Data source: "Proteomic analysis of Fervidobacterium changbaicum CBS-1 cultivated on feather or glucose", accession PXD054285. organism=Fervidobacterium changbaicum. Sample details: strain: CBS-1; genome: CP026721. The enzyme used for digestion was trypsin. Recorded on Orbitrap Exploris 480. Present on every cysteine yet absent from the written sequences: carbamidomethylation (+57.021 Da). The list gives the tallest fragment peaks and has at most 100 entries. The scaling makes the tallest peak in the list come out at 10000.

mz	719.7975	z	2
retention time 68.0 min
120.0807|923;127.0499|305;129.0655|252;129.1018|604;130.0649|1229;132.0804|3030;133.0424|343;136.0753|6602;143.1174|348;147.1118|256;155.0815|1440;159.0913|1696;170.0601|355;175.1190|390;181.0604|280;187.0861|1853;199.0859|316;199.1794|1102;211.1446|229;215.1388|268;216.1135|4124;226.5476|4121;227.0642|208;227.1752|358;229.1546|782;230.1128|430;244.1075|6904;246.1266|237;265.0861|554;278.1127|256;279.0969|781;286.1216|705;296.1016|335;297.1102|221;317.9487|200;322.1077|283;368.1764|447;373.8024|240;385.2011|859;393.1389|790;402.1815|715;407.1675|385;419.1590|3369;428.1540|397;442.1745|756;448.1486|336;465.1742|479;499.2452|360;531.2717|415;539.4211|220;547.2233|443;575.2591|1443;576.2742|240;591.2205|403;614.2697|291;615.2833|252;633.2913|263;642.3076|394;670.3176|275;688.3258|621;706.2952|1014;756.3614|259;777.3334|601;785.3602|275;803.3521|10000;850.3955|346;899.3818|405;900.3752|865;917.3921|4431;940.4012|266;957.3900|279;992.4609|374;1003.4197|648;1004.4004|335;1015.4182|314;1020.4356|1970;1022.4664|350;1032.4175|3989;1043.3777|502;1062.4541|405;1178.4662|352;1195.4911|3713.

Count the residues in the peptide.
Length: 12 residues.

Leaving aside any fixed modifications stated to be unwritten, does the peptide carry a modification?
None to report.

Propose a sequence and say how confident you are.
GWYDNPMRPGMD
Probability correct: 99%
Lower-ranked matches: nothing close

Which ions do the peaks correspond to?
803.3521: y7, 244.1075: b2, 136.0753: imm(Y), 917.3921: y8, 216.1135: a2, 1032.4175: y9, 1195.4911: y10, 419.1590: y4, 1020.4356: b8, 159.0913: imm(W), 575.2591: y5, 155.0815: internal PG, 706.2952: y6, 900.3752: y8-NH3, 385.2011: internal PMR, 393.1389: internal YDN, 279.0969: internal YD, 402.1815: y7²⁺, 286.1216: internal PGM, 1003.4197: b8-NH3, 265.0861: y2, 465.1742: internal WYD, 899.3818: y8-H2O, 407.1675: b3, 499.2452: internal NPMR, 1178.4662: y10-NH3, 322.1077: y3, 670.3176: internal PMRPGM